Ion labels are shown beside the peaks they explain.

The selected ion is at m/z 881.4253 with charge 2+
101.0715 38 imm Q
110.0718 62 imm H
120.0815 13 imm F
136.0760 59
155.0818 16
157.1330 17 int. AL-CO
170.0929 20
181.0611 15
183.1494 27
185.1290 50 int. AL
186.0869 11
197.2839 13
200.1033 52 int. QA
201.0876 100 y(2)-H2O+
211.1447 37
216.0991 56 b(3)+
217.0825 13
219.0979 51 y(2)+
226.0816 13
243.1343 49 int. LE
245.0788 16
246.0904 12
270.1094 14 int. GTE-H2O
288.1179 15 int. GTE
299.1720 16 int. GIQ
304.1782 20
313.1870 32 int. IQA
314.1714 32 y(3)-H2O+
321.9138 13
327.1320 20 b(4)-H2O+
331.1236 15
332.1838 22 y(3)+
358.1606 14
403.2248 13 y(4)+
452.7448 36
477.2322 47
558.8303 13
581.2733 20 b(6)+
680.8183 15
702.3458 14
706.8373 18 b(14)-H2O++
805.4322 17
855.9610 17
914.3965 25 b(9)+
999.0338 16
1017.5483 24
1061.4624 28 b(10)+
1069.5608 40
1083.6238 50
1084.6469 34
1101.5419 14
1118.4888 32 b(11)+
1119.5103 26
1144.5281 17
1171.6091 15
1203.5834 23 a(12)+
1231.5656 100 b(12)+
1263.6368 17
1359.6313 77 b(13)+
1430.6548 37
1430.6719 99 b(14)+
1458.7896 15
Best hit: GGTEVHFGEFGIQALEA [0.99]
Error: -0.5 ppm | Intensity explained: 58% | Backbone bonds with an ion: 9 of 16 | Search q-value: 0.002 | From protein: Large ribosomal subunit protein uL16 (rplP, P14577) | Taxon: Bacillus subtilis | Neutral mass: 1760.836 Da | Specificity: one end was not made by the enzyme | Order not shown by the fragments: G1-T3, E4-H6, F7-E9, E16-A17

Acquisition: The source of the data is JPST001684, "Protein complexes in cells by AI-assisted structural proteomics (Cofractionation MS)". Sample organism: Bacillus subtilis subsp. subtilis str. 168. Sample conditions: strain: 168. The digestion used trypsin. MS instrument: Q Exactive.